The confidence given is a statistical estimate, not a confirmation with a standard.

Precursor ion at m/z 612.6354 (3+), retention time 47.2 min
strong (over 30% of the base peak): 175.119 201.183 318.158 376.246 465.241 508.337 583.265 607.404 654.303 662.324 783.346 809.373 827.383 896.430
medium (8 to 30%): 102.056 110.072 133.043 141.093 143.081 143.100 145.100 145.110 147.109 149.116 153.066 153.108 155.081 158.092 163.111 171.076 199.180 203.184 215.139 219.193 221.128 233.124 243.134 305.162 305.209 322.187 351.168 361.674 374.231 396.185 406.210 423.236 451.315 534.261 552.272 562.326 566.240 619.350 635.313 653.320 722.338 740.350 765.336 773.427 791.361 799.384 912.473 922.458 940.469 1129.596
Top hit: [+304.2054]-C[+57.0215]STSSLLEAC[+57.0215]TFR
Estimated probability: 99%
Other possibilities: -
Molecular formula: C69[13C]7H126N21[15N]O26S2
Theoretical neutral mass: 1834.8860 Da
Cleavages seen: 12 of 12
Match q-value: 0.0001
Protein: Serotransferrin (TF, P02787)
Ions assigned: immonium E at 102.056, immonium C(cam) at 133.043, y1-NH3 at 158.092, y1 at 175.119, int LE-CO at 215.139, int LE at 243.134, y2-NH3 at 305.162, y2 at 322.187, y3-NH3 at 406.210, y3 at 423.236, b1 at 465.241, b2-H2O at 534.261, b2 at 552.272, y4-NH3 at 566.240, y4 at 583.265, b3-H2O at 635.313, b3 at 653.320, y5 at 654.303, b4-H2O at 722.338, b4 at 740.350, y6-H2O at 765.336, y6 at 783.346, b5-H2O at 809.373, b5 at 827.383, y7 at 896.430, a6 at 912.473, b6-H2O at 922.458, b6 at 940.469
Further peaks fit a co-eluting peptide: [+304.2054]-AWGPGLEGGVVGK[+304.2054], 3+, precursor 612.36. Ions: y1 at 451.315, y2 at 508.337, b2 at 562.326, y3 at 607.404, b3 at 619.350, b5 at 773.427, b9 at 1129.596

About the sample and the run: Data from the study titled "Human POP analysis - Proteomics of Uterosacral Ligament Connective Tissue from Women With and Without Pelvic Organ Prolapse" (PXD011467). organism=Homo sapiens. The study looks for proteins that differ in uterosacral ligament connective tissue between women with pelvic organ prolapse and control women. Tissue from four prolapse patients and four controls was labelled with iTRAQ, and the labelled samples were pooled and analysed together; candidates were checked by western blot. The sample: material: uterosacral ligament connective tissue. Digested with trypsin. Data acquired on Q Exactive.